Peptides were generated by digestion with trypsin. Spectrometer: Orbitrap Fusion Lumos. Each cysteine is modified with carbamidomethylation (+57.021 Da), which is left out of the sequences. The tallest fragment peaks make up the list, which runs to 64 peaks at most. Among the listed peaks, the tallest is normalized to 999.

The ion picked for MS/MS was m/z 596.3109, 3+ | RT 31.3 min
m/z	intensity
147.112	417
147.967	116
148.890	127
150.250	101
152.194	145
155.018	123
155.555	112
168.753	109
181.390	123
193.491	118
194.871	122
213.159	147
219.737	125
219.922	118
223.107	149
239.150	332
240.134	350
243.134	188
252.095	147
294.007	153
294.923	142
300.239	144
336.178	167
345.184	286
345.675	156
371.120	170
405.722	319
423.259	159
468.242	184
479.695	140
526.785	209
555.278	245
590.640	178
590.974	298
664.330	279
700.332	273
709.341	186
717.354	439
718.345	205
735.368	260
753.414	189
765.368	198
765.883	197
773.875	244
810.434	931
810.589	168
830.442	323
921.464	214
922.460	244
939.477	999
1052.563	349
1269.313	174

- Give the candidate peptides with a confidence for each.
  QKLDSYLEGSDKYIK (very high)

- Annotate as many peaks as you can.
  147.112: y1; 239.150: b2-H2O; 240.134: b2-NH3; 243.134: LE internal; 405.722: y7(2+); 423.259: y3; 468.242: b4-NH3; 526.785: y9(2+); 555.278: b5-NH3; 590.640: precursor-NH3(3+); 590.974: precursor-NH3(3+) M+1; 700.332: y12-H2O(2+); 709.341: y12(2+); 717.354: b6-H2O; 718.345: b6-NH3; 735.368: b6; 753.414: y6; 765.883: y13(2+); 810.434: y7; 830.442: b7-H2O; 921.464: y8-H2O; 922.460: y8-NH3; 939.477: y8; 1052.563: y9